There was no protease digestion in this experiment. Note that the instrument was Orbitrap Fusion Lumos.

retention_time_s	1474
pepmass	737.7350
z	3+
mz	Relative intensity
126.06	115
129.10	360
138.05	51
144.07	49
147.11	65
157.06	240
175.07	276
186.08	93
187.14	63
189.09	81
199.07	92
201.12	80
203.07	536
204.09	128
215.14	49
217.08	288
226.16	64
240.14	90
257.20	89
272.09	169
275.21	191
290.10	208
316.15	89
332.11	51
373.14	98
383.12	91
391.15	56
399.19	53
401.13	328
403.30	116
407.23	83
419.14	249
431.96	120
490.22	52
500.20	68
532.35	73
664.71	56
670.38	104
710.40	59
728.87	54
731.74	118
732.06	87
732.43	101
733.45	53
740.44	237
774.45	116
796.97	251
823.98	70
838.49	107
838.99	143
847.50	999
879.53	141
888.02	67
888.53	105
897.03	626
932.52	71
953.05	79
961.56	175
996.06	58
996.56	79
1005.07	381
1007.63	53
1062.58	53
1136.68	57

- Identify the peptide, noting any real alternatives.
  SDSEVTINTKEKFTVEKKK
Confidence in the match: secure
Alternative assignments: none

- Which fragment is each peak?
  y1-H2O+	129.10
y1+	147.11
a2+	175.07
internal TI-CO	187.14
internal SE-CO	189.09
internal SE-H2O	199.07
internal VT	201.12
b2+	203.07
internal TI	215.14
internal SE	217.08
y2-H2O+	257.20
b3-H2O+	272.09
y2+	275.21
b3+	290.10
internal SEV	316.15
internal DSE	332.11
a4+	391.15
b4-H2O+	401.13
y3+	403.30
b4+	419.14
b5-H2O+	500.20
y4+	532.35
y17+++	670.38
precursor-H2O+++	731.74
precursor-NH3+++	732.06
y12++	740.44
y13++	796.97
y14-H2O++	838.49
y14-NH3++	838.99
y14++	847.50
y7+	879.53
y15-H2O++	888.02
y15-H2O++ isotope	888.53
y15++	897.03
y16-NH3++	953.05
y16++	961.56
y17-H2O++	996.06
y17-NH3++	996.56
y17++	1005.07
y8+	1007.63
y18++	1062.58